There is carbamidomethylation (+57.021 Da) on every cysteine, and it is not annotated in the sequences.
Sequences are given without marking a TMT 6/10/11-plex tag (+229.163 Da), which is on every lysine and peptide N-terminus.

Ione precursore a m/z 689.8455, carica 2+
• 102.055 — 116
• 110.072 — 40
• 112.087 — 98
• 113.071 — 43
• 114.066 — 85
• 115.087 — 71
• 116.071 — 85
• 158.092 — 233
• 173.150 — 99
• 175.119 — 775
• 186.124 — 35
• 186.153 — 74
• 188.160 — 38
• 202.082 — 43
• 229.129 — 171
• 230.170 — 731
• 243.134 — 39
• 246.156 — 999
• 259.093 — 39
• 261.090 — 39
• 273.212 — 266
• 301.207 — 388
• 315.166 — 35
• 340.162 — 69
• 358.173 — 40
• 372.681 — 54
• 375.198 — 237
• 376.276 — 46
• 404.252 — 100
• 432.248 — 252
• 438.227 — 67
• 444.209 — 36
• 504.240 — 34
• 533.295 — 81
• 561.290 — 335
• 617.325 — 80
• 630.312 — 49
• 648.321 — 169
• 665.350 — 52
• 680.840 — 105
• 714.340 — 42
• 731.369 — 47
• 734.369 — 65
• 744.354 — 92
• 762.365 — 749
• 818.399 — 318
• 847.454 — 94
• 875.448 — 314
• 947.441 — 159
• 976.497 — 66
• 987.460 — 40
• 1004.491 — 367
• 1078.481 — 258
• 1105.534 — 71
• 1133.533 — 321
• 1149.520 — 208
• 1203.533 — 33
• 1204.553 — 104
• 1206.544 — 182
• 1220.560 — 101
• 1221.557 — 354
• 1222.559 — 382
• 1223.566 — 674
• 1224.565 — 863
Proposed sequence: AMESNLEEAR, confident
Modifications: only the fixed ones
Elemental formula: C53[13C]4H96N15[15N]O21S
Calculated monoisotopic mass: 1377.6761 Da
Error: +0.2 ppm
Intensity explained: 69%
Cleavages seen: 9 of 9
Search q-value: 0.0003
Taxon: Rattus norvegicus
Observed mass: 1377.676 Da
Residues the ladder does not order: none
Peak identities:
246.156 y2
175.119 y1
762.365 b5
230.170 tag ion
301.207 b1
1004.491 b7
561.290 b3
1133.533 b8
818.399 y7
875.448 b6
273.212 a1
1078.481 y9
432.248 b2
375.198 y3
158.092 y1-NH3
229.129 y2-NH3
648.321 b4
947.441 y8
102.055 imm(E)
680.840 p-H2O 2+
404.252 a2
112.087 imm(R-NH3)
847.454 a6
744.354 b5-H2O
533.295 a3
617.325 y5
1105.534 a8
976.497 a7
734.369 a5
630.312 b4-H2O
731.369 y6
202.082 internal SN
714.340 y6-NH3
358.173 y3-NH3
987.460 b7-NH3
259.093 internal EE
243.134 internal LE
261.090 internal ME
444.209 internal ESNL
315.166 internal SNL
504.240 y4

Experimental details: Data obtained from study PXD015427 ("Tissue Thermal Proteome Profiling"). Organism(s): Rattus norvegicus. Digest: trypsin. The instrument in this experiment was Q Exactive; ions were fragmented by HCD.